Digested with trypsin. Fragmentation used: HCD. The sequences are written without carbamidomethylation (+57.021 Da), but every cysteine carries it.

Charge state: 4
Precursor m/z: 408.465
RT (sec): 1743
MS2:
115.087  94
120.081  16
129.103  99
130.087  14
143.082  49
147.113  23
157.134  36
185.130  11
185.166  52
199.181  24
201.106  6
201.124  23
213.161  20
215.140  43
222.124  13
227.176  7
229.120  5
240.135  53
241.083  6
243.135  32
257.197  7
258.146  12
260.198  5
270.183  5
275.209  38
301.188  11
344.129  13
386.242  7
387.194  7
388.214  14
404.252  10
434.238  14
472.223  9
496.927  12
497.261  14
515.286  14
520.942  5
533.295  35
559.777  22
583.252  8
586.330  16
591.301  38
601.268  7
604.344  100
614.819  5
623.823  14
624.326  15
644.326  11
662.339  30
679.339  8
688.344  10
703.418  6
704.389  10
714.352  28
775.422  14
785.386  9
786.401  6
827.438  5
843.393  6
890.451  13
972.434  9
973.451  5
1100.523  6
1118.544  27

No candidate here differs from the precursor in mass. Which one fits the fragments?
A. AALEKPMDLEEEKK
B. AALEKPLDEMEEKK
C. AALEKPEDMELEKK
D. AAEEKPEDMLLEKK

(A)

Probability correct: 99%
Ion assignments: y1 (147.113) | y2 (275.209) | y3 (404.252) | y4 (533.295) | y5 (662.339) | y6 (775.422) | y6++ (388.214) | y7 (890.451) | y9 (1118.544) | y9++ (559.777) | y10++ (623.823) | y11++ (688.344) | y12+++ (496.927) | b2 (143.082) | y1-H2O (129.103) | y1-NH3 (130.087) | y2-H2O (257.197) | y3-H2O (386.242) | y4-H2O (515.286) | y4-H2O++ (258.146) | y5-H2O (644.326) | y10-H2O++ (614.819) | y11-H2O++ (679.339) | a2 (115.087) | int(PMD) (344.129) | int(KPMD) (472.223) | y12+++ isotope (497.261) | y10++ isotope (624.326)